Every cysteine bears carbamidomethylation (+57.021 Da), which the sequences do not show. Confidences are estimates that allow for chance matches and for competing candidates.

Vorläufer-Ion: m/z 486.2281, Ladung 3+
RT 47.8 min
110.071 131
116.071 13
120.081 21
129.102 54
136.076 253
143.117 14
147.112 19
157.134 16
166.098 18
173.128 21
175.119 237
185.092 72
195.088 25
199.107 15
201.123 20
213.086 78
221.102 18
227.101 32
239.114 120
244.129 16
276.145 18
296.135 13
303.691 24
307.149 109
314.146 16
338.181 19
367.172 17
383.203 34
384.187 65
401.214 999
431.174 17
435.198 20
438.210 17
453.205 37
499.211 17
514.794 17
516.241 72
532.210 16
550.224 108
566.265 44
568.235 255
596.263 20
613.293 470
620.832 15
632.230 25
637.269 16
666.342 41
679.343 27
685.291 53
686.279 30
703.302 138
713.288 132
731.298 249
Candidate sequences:
1. HTVDDYIPDPER (prob. 99%)
PTMs: none
Elemental formula: C63H93N17O23
Theoretical neutral mass: 1455.6630 Da
Share of listed intensity explained: 86%
Bonds covered: 9 of 11
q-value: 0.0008
Taxon: Streptococcus mutans
Precursor neutral mass: 1455.662 Da
Cleavage: one end was not made by the enzyme
Peak assignments: 110.071 H immonium, 136.076 Y immonium, 173.128 internal-TV-CO, 175.119 y1, 185.092 internal-PD-CO, 199.107 internal-PE-CO, 201.123 internal-TV, 213.086 internal-PD, 221.102 b2-H2O, 227.101 internal-PE, 239.114 b2, 307.149 y5++, 338.181 b3, 383.203 y3-H2O, 384.187 y3-NH3, 401.214 y3, 431.174 internal-TVDD, 435.198 b4-H2O, 453.205 b4, 499.211 y4-NH3, 516.241 y4, 550.224 b5-H2O, 568.235 b5, 596.263 y5-NH3, 613.293 y5, 703.302 a6, 713.288 b6-H2O, 731.298 b6

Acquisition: The sample was prepared from Streptococcus mutans serotype C. The sample: material: cytoplasmic membrane; medium: Terleckyj defined medium; genotype: wild type. Proteins were subjected to digestion with trypsin. Tandem mass spectra were obtained on Q Exactive HF.